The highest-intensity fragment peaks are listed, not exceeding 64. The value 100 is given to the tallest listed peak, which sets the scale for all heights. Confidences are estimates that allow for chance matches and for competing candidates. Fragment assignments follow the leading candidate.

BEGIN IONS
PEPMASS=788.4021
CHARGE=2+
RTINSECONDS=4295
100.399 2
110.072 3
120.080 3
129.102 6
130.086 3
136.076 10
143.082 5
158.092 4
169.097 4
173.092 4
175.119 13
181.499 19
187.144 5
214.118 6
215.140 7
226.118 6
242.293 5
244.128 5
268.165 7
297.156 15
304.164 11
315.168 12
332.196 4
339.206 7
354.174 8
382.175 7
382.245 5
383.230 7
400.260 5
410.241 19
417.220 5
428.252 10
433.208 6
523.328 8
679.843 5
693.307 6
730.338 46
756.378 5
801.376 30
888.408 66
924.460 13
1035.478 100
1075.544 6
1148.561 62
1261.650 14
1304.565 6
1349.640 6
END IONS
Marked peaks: 120.080 [immonium F], 143.082 [b2], 158.092 [y1-NH3], 169.097 [internal AP], 173.092 [internal AT], 175.119 [y1], 187.144 [internal TL-CO], 214.118 [b3], 215.140 [internal TL], 226.118 [internal AAT-H2O], 244.128 [internal AAT], 297.156 [b4-H2O], 304.164 [y2], 315.168 [b4], 410.241 [b5-H2O], 428.252 [b5], 433.208 [y3], 523.328 [b6-H2O], 730.338 [y6], 801.376 [y7], 888.408 [y8], 1035.478 [y9], 1148.561 [y10], 1261.650 [y11]
Interpretation: AAATLLFSAPAEEER, 99%
Chemical formula: C69H110N18O24; Error: -2.8 ppm; Explained intensity: 75%; Bond coverage: 11 of 14; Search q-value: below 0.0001; Organism: Toxoplasma gondii; Observed mass: 1574.790 Da; Stretches of unproven order: P10-E12

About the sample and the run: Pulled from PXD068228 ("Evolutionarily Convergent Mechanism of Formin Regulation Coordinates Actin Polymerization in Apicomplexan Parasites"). The sample was taken from Toxoplasma gondii ME49. enzyme=trypsin. Spectra from Orbitrap Eclipse.